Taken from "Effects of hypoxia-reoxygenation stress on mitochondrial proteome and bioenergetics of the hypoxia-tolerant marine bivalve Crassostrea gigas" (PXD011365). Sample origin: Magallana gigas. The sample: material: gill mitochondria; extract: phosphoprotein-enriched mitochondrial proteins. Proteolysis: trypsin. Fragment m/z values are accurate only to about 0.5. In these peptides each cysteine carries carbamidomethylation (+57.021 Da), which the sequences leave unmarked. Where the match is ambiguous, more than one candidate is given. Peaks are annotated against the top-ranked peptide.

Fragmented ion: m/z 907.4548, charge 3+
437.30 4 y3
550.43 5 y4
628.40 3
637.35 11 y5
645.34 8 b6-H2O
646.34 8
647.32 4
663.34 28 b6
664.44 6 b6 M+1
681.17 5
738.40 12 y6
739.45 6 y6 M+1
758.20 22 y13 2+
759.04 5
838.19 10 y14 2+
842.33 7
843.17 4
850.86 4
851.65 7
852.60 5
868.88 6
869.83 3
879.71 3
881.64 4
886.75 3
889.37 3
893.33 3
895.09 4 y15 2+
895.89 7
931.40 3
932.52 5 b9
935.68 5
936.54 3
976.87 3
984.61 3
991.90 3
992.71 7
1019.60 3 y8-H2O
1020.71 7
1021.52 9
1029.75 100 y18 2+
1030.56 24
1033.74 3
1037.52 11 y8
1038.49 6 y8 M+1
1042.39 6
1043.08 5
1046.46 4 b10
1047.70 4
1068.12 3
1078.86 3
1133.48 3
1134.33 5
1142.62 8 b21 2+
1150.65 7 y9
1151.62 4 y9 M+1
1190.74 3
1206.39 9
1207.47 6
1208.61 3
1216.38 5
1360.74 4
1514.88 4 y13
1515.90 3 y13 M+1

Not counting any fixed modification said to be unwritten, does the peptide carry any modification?
None to report.

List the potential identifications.
* TQGYNVPTANCPGPILWLTSLFDR: very strong, 99%